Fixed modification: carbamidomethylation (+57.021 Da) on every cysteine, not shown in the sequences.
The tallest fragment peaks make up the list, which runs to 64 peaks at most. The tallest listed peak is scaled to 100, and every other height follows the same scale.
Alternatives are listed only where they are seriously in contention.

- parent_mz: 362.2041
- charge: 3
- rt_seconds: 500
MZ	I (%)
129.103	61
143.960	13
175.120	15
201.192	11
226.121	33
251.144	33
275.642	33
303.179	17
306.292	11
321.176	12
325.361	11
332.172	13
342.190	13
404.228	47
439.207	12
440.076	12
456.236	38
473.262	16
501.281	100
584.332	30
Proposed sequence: RQGNKPTAGR
How sure: firm, 99%
Modified residues: none | Matched intensity: 58% | Bonds covered: 6 of 9 | From protein: Small nuclear ribonucleoprotein Sm D3 (LOC113495571, A0A7E5VP92) | Protein's organism: Trichoplusia ni | Residues the ladder does not order: R1-G3, A8-G9
Matched peaks: y1 at 175.120 | y5²⁺ at 251.144 | y3 at 303.179 | b3 at 342.190 | y4 at 404.228 | b4-NH3 at 439.207 | b4 at 456.236 | y5 at 501.281 | b5 at 584.332

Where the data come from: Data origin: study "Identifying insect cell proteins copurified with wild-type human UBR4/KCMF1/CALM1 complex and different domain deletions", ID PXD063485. The biological material was derived from Trichoplusia ni. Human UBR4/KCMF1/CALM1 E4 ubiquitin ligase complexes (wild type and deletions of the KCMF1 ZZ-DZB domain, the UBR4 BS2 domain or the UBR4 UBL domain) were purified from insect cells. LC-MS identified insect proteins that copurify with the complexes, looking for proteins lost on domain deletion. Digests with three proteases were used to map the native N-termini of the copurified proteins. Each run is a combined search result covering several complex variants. The sample: strain: High Five cells; material: purified recombinant human UBR4/KCMF1/CALM1 complex with copurified insect proteins; extract: HisTrap affinity and size-exclusion purification. The peptides come from proteins digested with trypsin. How were the spectra acquired? On Orbitrap Exploris 480, using HCD.